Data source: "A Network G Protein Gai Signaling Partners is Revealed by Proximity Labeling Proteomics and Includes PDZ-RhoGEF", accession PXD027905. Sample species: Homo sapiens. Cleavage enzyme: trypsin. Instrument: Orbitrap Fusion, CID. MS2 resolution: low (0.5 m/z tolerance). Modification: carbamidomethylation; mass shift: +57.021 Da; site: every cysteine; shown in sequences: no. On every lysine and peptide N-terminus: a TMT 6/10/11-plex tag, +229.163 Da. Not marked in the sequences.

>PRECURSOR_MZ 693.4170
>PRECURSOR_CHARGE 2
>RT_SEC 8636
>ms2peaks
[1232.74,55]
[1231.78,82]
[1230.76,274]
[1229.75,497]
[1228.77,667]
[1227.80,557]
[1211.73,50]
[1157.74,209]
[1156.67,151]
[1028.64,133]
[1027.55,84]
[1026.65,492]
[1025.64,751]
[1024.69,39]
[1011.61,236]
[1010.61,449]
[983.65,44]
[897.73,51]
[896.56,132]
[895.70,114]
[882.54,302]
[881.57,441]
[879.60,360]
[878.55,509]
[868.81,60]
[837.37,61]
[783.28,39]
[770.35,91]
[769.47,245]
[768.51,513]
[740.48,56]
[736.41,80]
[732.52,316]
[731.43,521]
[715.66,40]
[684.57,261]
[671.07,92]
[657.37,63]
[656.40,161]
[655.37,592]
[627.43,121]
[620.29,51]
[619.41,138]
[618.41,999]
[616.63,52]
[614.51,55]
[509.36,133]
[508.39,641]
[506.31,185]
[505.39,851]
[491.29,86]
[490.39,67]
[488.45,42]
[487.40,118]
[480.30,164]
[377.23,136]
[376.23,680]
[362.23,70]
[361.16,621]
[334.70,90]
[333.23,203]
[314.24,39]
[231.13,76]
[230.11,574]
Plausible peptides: {"MFFLIEK": "almost certain"}
Formula: C62[13C]8H110N10[15N]2O14S
Theoretical neutral mass: 1384.8194 Da
Share of listed intensity explained: 71%
Backbone bonds with an ion: 6 of 6
Protein: Interferon-induced GTP-binding protein Mx2 (MX2, P20592)
Residues: 419-425
Order not shown by the fragments: none
Peak identities: 333.23: a1; 361.16: b1; 362.23: b1 iso1; 376.23: y1; 377.23: y1 iso1; 480.30: a2; 487.40: y2-H2O; 488.45: y2-H2O iso1; 490.39: b2-H2O; 491.29: b2-NH3; 505.39: y2; 506.31: y2 iso1; 508.39: b2; 509.36: b2 iso1; 618.41: y3; 619.41: y3 iso1; 627.43: a3; 655.37: b3; 656.40: b3 iso1; 684.57: p-H2O++; 731.43: y4; 732.52: y4 iso1; 740.48: a4; 768.51: b4; 769.47: b4 iso1; 878.55: y5; 879.60: y5 iso1; 881.57: b5; 882.54: b5 iso1; 1010.61: b6; 1011.61: b6 iso1; 1025.64: y6; 1026.65: y6 iso1